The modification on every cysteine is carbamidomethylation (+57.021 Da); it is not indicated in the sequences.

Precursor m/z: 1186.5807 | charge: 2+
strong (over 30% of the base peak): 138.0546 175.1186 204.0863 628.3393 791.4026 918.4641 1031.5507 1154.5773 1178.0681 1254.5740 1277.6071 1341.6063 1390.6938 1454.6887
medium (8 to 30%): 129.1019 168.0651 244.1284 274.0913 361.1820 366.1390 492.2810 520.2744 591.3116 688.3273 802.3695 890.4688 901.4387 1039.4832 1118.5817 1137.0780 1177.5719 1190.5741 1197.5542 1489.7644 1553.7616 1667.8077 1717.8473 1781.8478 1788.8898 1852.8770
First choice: KDLYANNVLSGGTTM[Oxidation]YPGIADR, almost certain, 99%
Mods: oxidation on M15
Precursor mass error: -0.4 ppm
Observed mass: 2371.147 Da
Order not shown by the fragments: K1-D2, L3-Y4, G12-T13, T14-M15, P17-I19, A20-D21
Explained peaks: 175.1186 = y1, 361.1820 = y3, 628.3393 = y6, 791.4026 = y7, 1039.4832 = y9, 1197.5542 = y11, 1254.5740 = y12, 1341.6063 = y13, 1454.6887 = y14, 1553.7616 = y15, 1667.8077 = y16, 1781.8478 = y17, 1852.8770 = y18, 244.1284 = b2, 520.2744 = b4, 591.3116 = b5, 918.4641 = b8, 1031.5507 = b9, 1118.5817 = b10, 1190.5741 = y12-CH4SO, 1277.6071 = y13-CH4SO, 1390.6938 = y14-CH4SO, 1489.7644 = y15-CH4SO, 1717.8473 = y17-CH4SO, 1788.8898 = y18-CH4SO, 688.3273 = b6-NH3, 802.3695 = b7-NH3, 901.4387 = b8-NH3, 492.2810 = a4, 890.4688 = a8, 1154.5773 = prec-CH4SO^2, 1177.5719 = prec-H2O^2, 1178.0681 = prec-NH3^2

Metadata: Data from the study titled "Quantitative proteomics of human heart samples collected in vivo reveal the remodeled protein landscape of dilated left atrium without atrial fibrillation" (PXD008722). Species sampled: Homo sapiens. Sample details: material: right atrium biopsy; clinical group: mitral valve regurgitation; fraction: 12. Digest: trypsin. Spectra were acquired by HCD fragmentation; the instrument was Q Exactive.